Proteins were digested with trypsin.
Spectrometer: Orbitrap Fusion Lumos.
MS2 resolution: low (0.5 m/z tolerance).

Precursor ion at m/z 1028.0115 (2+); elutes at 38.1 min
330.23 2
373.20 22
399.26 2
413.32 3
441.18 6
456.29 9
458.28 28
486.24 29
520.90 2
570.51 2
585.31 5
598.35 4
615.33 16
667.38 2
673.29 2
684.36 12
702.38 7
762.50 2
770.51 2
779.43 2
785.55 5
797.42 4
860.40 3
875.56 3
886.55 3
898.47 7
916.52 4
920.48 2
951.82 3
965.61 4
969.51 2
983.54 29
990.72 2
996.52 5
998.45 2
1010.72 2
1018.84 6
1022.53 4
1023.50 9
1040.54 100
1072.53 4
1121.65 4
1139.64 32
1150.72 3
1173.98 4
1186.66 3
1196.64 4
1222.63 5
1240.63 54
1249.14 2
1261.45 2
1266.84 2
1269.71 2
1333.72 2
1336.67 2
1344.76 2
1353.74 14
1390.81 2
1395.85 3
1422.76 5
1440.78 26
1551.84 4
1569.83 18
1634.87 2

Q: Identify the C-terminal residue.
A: R = arginine.

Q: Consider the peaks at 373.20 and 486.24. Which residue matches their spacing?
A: Peak-to-peak difference 113.04; matches leucine or isoleucine (L/I), residue mass 113.08.

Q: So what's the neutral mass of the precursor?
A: Result 2054.008 Da; calc: (m/z − 1.00728) × 2.

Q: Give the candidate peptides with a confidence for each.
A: (-17.03)-QFNIESLTVGPTTVEGHSR [almost certain]

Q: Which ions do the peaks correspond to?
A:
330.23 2 unknown
373.20 22 b3
399.26 2 y3
413.32 3 unknown
441.18 6 unknown
456.29 9 y4
458.28 28 a4
486.24 29 b4
520.90 2 y10^2
570.51 2 y11^2
585.31 5 y5
598.35 4 b5-NH3
615.33 16 b5
667.38 2 y6-NH3
673.29 2 unknown
684.36 12 y6 or b6-H2O
702.38 7 b6
762.50 2 unknown
770.51 2 unknown
779.43 2 unknown
785.55 5 unknown
797.42 4 b7-H2O
860.40 3 unknown
875.56 3 unknown
886.55 3 y8
898.47 7 b8-H2O
916.52 4 b8
920.48 2 unknown
951.82 3 unknown
965.61 4 y9-H2O
969.51 2 unknown
983.54 29 y9
990.72 2 unknown
996.52 5 unknown
998.45 2 b9-NH3
1010.72 2 unknown
1018.84 6 unknown
1022.53 4 y10-H2O
1023.50 9 y10-NH3
1040.54 100 y10
1072.53 4 b10
1121.65 4 y11-H2O
1139.64 32 y11
1150.72 3 unknown
1173.98 4 unknown
1186.66 3 unknown
1196.64 4 unknown
1222.63 5 y12-H2O
1240.63 54 y12
1249.14 2 unknown
1261.45 2 unknown
1266.84 2 unknown
1269.71 2 unknown
1333.72 2 unknown
1336.67 2 y13-NH3
1344.76 2 unknown
1353.74 14 y13
1390.81 2 unknown
1395.85 3 unknown
1422.76 5 y14-H2O
1440.78 26 y14
1551.84 4 y15-H2O
1569.83 18 y15
1634.87 2 unknown

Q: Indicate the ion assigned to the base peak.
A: m/z 1040.54 is labelled y10, which refers to the last 10 residues (GPTTVEGHSR), charge 1+.

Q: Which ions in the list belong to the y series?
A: y3, y4, y5, y8, y9, y10, y11, y12, y13, y14 and y15.

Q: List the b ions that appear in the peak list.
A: b3, b4, b5, b6, b8 and b10.

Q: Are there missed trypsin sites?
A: No.